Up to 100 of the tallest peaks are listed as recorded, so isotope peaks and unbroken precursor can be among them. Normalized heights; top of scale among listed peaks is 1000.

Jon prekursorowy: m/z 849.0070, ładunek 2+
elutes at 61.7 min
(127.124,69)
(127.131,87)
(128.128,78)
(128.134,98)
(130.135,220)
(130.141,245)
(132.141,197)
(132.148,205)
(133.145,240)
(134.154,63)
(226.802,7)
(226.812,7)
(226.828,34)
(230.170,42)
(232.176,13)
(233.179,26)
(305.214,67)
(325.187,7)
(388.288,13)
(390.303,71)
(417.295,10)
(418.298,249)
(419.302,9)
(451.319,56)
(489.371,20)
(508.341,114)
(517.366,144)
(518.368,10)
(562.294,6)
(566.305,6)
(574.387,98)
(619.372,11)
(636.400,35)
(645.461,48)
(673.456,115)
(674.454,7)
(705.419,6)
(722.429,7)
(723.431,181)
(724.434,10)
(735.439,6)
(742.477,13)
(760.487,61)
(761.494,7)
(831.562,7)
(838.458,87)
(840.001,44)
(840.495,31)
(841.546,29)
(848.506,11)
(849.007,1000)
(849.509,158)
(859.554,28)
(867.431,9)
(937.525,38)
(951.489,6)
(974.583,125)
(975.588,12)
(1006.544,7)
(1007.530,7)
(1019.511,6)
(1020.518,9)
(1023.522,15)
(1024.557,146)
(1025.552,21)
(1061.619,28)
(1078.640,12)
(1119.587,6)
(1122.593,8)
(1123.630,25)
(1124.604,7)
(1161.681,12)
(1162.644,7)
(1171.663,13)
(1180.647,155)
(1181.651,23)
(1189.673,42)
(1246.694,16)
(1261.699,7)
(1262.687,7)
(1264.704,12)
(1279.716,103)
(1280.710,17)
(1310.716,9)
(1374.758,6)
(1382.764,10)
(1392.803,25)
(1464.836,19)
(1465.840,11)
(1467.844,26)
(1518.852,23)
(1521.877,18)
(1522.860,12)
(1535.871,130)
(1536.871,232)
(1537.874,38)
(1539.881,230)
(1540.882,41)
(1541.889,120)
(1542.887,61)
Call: (+304.21)-LVGVSVDSQGK(+304.21)
How sure: very strong, 99%
Mods: a TMTpro tag on the N-terminus and a TMTpro tag on K11
Chemical formula: C62[13C]14H131N15[15N]4O23
Monoisotopic mass: 1696.0016 Da
Error: -1.3 ppm
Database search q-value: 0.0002
From protein: Glycine dehydrogenase (decarboxylating) (gcvP, Q6MPZ6)
Protein positions: 299-309
Protein's organism: Bdellovibrio bacteriovorus
Neutral mass: 1695.999 Da
Annotated peaks: reporter ion = 127.124 | reporter ion = 127.131 | reporter ion = 128.128 | reporter ion = 128.134 | reporter ion = 130.135 | reporter ion = 130.141 | reporter ion = 132.141 | reporter ion = 132.148 | reporter ion = 133.145 | reporter ion = 134.154 | cleaved tag = 305.214 | a1 = 390.303 | b1 = 418.298 | b1 13C = 419.302 | y1 = 451.319 | a2 = 489.371 | y2 = 508.341 | b2 = 517.366 | b2 13C = 518.368 | b3 = 574.387 | y3-NH3 = 619.372 | y3 = 636.400 | a4 = 645.461 | b4 = 673.456 | b4 13C = 674.454 | y4-H2O = 705.419 | y4 = 723.431 | y4 13C = 724.434 | b5-H2O = 742.477 | b5 = 760.487 | b5 13C = 761.494 | a6 = 831.562 | y5 = 838.458 | parent-H2O(2+) = 840.001 | b6-H2O = 841.546 | parent(2+) = 849.007 | parent(2+) 13C = 849.509 | b6 = 859.554 | y6 = 937.525 | b7 = 974.583 | b7 13C = 975.588 | y7-H2O = 1006.544 | y7-NH3 = 1007.530 | y7 = 1024.557 | y7 13C = 1025.552 | b8 = 1061.619 | y8 = 1123.630 | a9 = 1161.681 | y9-H2O = 1162.644 | b9-H2O = 1171.663 | y9 = 1180.647 | y9 13C = 1181.651 | b9 = 1189.673 | b10 = 1246.694 | y10-H2O = 1261.699 | y10-NH3 = 1262.687 | y10 = 1279.716 | y10 13C = 1280.710

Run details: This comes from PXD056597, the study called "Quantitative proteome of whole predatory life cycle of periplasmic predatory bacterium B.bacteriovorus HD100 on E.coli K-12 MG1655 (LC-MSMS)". Species of origin: Bdellovibrio bacteriovorus HD100. Recorded for this sample: strain: HD100 and K-12 MG1655; material: cell pellet; genotype: wild type; medium: Ca/HEPES buffer. Proteins were proteolysed with trypsin. Data acquired on Orbitrap Fusion Lumos.